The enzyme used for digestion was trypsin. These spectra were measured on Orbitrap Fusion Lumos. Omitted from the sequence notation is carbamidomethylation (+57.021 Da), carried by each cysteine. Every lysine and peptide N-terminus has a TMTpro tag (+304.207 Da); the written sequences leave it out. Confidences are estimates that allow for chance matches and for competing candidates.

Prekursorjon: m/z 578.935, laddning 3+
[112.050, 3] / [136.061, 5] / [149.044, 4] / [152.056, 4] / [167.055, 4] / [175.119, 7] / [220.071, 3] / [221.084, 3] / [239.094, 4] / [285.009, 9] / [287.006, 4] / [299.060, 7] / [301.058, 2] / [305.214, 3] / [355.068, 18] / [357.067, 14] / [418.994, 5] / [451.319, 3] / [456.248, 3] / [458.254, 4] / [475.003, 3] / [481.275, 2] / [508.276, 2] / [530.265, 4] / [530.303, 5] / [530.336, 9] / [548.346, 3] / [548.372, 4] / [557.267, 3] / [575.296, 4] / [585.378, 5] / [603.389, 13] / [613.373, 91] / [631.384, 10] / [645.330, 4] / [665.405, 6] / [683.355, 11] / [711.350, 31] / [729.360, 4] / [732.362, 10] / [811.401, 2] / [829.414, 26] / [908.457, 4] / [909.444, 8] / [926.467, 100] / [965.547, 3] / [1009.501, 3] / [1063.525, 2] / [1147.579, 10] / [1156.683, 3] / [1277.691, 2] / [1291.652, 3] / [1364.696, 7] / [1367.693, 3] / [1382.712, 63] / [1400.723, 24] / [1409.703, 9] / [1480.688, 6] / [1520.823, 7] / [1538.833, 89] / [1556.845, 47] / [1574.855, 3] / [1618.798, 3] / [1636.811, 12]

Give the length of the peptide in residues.
The peptide has 12 residues.

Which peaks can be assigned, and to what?
175.119 y1, 305.214 tag ion, 530.336 b2-H3PO4, 557.267 y5-NH3, 645.330 y6, 711.350 b3-H3PO4, 732.362 y7, 811.401 y8-H2O, 829.414 y8, 908.457 y9-H2O, 909.444 y9-NH3, 926.467 y9, 1009.501 y10-H3PO4, 1063.525 b7-H3PO4

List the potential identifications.
1) S[Phospho]RT[Phospho]PPSAPSQSR (99%)

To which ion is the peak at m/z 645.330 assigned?
At m/z 645.330 the ion is y6, which denotes the last 6 residues (APSQSR), charge 1+.

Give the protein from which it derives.
Serine/arginine repetitive matrix protein 2 (Srrm2, Q8BTI8), residues 2360 to 2371.